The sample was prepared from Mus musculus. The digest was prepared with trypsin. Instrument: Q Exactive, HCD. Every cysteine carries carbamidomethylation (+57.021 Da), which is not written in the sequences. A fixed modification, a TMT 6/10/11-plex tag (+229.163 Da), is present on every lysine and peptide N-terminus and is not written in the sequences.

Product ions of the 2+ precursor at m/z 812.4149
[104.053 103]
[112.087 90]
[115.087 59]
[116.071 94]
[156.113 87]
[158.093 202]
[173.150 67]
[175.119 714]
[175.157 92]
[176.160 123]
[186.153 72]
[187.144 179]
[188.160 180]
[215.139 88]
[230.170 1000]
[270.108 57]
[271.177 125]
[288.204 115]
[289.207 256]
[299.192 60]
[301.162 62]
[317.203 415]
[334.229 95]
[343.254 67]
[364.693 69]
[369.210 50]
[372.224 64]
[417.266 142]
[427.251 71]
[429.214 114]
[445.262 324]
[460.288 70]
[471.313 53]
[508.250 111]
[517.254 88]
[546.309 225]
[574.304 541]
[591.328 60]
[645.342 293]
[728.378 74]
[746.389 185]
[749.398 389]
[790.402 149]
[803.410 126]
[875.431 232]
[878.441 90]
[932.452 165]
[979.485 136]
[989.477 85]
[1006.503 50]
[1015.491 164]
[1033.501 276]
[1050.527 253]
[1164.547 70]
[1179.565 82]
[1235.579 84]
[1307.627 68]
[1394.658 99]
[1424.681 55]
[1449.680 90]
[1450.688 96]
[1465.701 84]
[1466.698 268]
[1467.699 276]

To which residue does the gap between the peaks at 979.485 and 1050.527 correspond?
The spacing comes out at 71.042. That corresponds to alanine (A), residue mass 71.037.

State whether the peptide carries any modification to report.
None.

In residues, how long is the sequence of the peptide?
13 residues long.

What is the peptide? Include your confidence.
SQEATEGTMATLR
Estimated confidence: high, 99%
Not ruled out: nothing close

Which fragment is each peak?
104.053: immonium M
112.087: immonium R-NH3
158.093: y1-NH3
175.119: y1
187.144: internal TL-CO
215.139: internal TL
230.170: tag ion
271.177: y2-NH3
288.204: y2
289.207: a1
317.203: b1
372.224: y3-NH3
417.266: a2
427.251: b2-H2O
445.262: b2
460.288: y4
517.254: y10-NH3++
546.309: a3
574.304: b3
591.328: y5
645.342: b4
728.378: b5-H2O
746.389: b5
749.398: y7
803.410: precursor-H2O++
875.431: b6
878.441: y8
932.452: b7
979.485: y9
1015.491: b8-H2O
1033.501: b8
1050.527: y10
1164.547: b9
1179.565: y11
1235.579: b10
1307.627: y12